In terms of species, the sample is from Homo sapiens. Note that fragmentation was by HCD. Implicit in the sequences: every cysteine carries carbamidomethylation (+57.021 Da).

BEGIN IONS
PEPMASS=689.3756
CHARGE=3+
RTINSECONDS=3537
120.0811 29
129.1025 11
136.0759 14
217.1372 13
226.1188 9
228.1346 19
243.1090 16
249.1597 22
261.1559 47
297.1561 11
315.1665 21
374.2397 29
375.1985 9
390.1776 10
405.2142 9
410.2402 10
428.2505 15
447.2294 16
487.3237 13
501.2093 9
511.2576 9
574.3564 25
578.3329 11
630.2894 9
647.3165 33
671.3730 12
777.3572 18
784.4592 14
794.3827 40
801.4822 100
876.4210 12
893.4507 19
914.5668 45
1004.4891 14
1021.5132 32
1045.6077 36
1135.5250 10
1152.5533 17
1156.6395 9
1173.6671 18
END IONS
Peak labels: 120.08 -> immonium F | 129.10 -> y1-H2O | 136.08 -> immonium Y | 228.13 -> internal-VQ | 243.11 -> internal-QN | 249.16 -> a2 | 261.16 -> y2 | 297.16 -> internal-LNS-H2O | 315.17 -> internal-LNS | 374.24 -> y3 | 390.18 -> internal-NQF | 405.21 -> b3 | 428.25 -> internal-ILNS | 487.32 -> y4 | 574.36 -> y5 | 578.33 -> y10-H2O²⁺ | 630.29 -> b5-NH3 | 647.32 -> b5 | 671.37 -> y6-NH3 | 777.36 -> b6-NH3 | 784.46 -> y7-NH3 | 794.38 -> b6 | 801.48 -> y7 | 876.42 -> b7-NH3 | 893.45 -> b7 | 914.57 -> y8 | 1004.49 -> b8-NH3 | 1021.51 -> b8 | 1045.61 -> y9 | 1135.53 -> b9-NH3 | 1152.55 -> b9 | 1156.64 -> y10-NH3 | 1173.67 -> y10
Putative peptide: IYQNQFVQMILNSLINK - 99%
Chemical formula: C94H152N24O26S
Share of listed intensity explained: 91%
Protein: Platelet glycoprotein 4 (CD36, P16671)
Protein positions: 148-164
Neutral mass: 2065.105 Da
Order taken from the database: I1-Q3, N4-Q5, L11-N12, N16-K17